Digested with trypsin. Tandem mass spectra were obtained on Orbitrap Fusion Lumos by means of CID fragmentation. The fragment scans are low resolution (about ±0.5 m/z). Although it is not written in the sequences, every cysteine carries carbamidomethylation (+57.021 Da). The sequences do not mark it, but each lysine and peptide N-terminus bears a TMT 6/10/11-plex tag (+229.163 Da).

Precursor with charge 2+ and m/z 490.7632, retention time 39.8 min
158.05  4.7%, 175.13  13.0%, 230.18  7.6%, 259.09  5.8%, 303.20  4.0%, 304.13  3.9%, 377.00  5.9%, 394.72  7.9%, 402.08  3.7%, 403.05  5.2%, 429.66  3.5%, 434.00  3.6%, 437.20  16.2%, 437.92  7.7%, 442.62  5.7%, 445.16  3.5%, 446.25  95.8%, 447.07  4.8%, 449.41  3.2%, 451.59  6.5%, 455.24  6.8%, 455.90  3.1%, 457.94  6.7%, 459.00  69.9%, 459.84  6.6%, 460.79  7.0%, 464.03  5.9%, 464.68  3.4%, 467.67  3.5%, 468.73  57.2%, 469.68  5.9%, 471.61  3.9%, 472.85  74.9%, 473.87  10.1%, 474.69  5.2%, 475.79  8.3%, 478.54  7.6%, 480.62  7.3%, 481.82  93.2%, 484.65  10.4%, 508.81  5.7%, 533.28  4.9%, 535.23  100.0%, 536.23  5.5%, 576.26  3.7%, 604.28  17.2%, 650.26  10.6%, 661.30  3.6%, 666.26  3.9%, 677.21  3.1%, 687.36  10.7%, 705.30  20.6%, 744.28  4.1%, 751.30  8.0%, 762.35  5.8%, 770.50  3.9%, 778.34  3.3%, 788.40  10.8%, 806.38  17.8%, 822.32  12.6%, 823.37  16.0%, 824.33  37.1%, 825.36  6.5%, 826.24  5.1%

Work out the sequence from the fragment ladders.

A precursor at m/z 490.7632 with charge 2+ means a neutral mass of 979.512 Da.

y ladder as read from the C-terminus, with water plus a proton (19.018) as the base:
y1 175.13: +156.11 = R
y ion 535.23: +360.10 = a gap (residues unknown)
y ion 650.26: +115.03 = D
Taking the last y ion from MH+ leaves 330.26 = T with the terminal +229.16

From a start of one proton (1.007), the b ions read from the N-terminal end:
b2 446.25: +445.24 = a mass that would fit D + T, or E + S, after taking off the terminal +229.16
b3 533.28: +87.03 = S
b4 604.28: +71.00 = A
b5 705.30: +101.02 = T
b6 806.38: +101.08 = T
MH+ less water exceeds the last b ion by 156.13, corresponding to R

The matching peptide is TDSATTR; 979.514 Da is its calculated mass.

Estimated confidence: confident
Matched peaks:
535.23	y5
446.25	b2
481.82	parent-H2O++
705.30	b5
806.38	b6
604.28	b4
175.13	y1
788.40	b6-H2O
687.36	b5-H2O
650.26	y6
536.23	y5 13C
533.28	b3
447.07	b2 13C
158.05	y1-NH3
303.20	a1
576.26	a4
778.34	a6